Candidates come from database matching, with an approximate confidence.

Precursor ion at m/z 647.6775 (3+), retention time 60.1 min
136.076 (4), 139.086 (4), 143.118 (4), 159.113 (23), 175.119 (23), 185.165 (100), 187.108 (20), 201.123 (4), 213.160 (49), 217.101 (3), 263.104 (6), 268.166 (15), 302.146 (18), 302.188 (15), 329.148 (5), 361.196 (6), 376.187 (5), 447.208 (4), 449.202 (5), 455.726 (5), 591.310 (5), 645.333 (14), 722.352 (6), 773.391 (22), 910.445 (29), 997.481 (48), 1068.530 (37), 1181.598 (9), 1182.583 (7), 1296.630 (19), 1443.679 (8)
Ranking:
1) VIVSVFDLASHQNQLDR - near certain, 99%
Modified residues: none | Molecular formula: C85H137N25O27 | Error: -0.5 ppm | Explained intensity: 81% | Cleavages seen: 10 of 16 | Neutral mass: 1940.011 Da | Cleavage: one end was not made by the enzyme | Order taken from the database: V1-I2, V3-V5, N13-D16
Peak assignments:
159.113: internal VS-CO
175.119: y1
185.165: a2
187.108: internal VS
213.160: b2
263.104: internal FD
376.187: internal FDL
449.202: internal SVFD
455.726: y7²⁺
591.310: y10²⁺
645.333: y5
722.352: y12²⁺
773.391: y6
910.445: y7
997.481: y8
1068.530: y9
1181.598: y10
1296.630: y11

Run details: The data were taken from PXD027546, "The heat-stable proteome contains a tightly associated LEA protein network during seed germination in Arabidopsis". Species: Arabidopsis thaliana. Sample details: strain: Col-0; genotype: wild type; extract: heat-stable protein fraction. The digest was prepared with trypsin. Tandem mass spectra were obtained on Q Exactive HF by means of HCD fragmentation.